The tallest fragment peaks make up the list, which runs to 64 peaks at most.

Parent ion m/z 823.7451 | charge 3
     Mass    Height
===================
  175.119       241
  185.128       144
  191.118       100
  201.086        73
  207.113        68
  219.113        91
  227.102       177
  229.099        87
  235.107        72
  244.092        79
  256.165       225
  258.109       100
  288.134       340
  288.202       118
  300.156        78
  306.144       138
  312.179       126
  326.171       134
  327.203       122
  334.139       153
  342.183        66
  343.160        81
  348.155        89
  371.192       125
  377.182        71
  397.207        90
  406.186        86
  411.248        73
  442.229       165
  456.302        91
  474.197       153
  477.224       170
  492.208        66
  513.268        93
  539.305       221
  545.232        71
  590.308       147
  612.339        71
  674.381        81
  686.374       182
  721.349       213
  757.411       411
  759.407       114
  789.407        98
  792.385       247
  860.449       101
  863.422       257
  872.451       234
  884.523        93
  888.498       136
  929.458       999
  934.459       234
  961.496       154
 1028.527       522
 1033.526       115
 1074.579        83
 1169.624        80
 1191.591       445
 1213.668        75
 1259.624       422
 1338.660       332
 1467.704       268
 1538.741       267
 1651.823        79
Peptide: ASFADALAALAEFYVGDAFGAVHR
Confidence: firm, 99%
Modified residues: none
Calculated monoisotopic mass: 2468.2125 Da
Bond coverage: 16 of 23
From protein: Phosphoglycerate kinase (pgk, Q0RH06)
Species: Frankia alni
Neutral mass: 2468.213 Da
Order not shown by the fragments: A1-F3, A6-A9, G16-D17, G20-A21
Peak assignments: 175.12 y1, 312.18 y2, 411.25 y3, 539.31 y5, 686.37 y6, 757.41 y7, 929.46 y9, 1028.53 y10, 1191.59 y11, 1338.66 y12, 1467.70 y13, 1538.74 y14, 1651.82 y15, 306.14 b3, 377.18 b4, 492.21 b5, 288.13 b3-H2O, 474.20 b5-H2O, 545.23 b6-H2O, 185.13 AL internal, 191.12 FA-CO internal, 201.09 AE internal, 207.11 SF-CO internal, 219.11 FA internal, 235.11 SF internal, 244.09 GDA internal, 256.17 ALA internal, 258.11 ADA internal, 300.16 DAL internal, 327.20 ALAA internal, 334.14 FAD internal, 343.16 VGDA internal, 348.16 AEF internal, 371.19 ADAL internal

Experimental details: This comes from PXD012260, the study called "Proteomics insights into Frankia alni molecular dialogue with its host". The specimen is from Frankia alni ACN14a. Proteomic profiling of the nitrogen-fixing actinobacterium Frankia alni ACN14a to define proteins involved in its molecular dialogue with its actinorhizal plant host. Proteins were cut into peptides with trypsin. Analysis was carried out on Q Exactive.